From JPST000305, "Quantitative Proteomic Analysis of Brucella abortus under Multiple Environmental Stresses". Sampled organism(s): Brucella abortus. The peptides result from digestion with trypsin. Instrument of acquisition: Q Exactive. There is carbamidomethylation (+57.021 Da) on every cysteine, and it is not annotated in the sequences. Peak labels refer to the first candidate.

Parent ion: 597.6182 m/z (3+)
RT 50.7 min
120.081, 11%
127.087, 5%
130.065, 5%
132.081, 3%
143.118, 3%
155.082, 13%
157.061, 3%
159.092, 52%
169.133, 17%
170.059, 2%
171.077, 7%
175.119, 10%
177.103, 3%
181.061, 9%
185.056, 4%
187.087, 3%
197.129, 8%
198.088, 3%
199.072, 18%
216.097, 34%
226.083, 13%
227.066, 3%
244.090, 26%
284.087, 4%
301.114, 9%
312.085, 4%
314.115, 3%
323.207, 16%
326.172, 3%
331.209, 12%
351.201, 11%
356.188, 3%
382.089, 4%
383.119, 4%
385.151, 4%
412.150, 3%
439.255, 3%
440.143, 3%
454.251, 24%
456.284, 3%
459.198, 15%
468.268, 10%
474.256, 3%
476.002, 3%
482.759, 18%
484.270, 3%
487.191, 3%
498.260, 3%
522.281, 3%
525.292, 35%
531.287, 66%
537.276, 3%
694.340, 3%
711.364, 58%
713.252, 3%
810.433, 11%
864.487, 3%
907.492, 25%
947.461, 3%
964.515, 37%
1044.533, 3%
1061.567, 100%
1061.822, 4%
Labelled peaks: 175.12 = y1; 331.21 = y3; 468.27 = y4; 525.29 = y5; 711.36 = y6; 356.19 = y6++; 810.43 = y7; 907.49 = y8; 454.25 = y8++; 964.52 = y9; 482.76 = y9++; 1061.57 = y10; 531.29 = y10++; 244.09 = b2; 301.11 = b3; 694.34 = y6-NH3; 1044.53 = y10-NH3; 226.08 = b2-H2O; 227.07 = b2-NH3; 284.09 = b3-NH3; 713.25 = b7-NH3; 216.10 = a2; 127.09 = PG-CO internal; 155.08 = PG internal; 169.13 = PV-CO internal; 197.13 = PV internal; 351.20 = PGPV internal; 159.09 = immonium W
Interpretation: NEGDAGWPGPVWGHGVR [firm]
PTMs: none
Elemental formula: C80H111N25O23
Calculated mass: 1789.8285 Da
Bond coverage: 11 of 16
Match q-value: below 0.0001
Source protein: HIT domain-containing protein (BruAb1_0035, Q57FX9)
Organism: Brucella abortus
Precursor neutral mass: 1789.833 Da
Order taken from the database: N1-E2, D4-W7, G15-V16